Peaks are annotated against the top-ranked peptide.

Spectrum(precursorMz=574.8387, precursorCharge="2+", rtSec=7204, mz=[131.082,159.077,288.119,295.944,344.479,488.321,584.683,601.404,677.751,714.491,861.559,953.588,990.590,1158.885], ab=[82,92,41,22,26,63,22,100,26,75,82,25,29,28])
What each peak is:
y4	488.321
y5 +L	601.404
y6 +L	714.491
y7 +F	861.559
b2 +SA	159.077
b3 +E	288.119
a2	131.082
Likeliest peptide: SAEFLLSLLR, near certain, 99%
Formula: C53H89N13O15 | Monoisotopic mass: 1147.6601 Da | Error: +2.4 ppm | Intensity explained: 75% | Bonds covered: 5 of 9 | Protein match: Large ribosomal subunit protein uL22 (BV898_12316, A0A1W0WE33) | Protein's organism: Hypsibius exemplaris | Stretches of unproven order: S1-A2, S7-R10

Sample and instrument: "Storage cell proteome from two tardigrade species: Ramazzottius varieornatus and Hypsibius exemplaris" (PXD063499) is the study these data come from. Organisms in this study: Ramazzottius varieornatus and Hypsibius exemplaris. enzyme=trypsin. The fragmentation method was HCD, and the measurements were made on Orbitrap Exploris 480.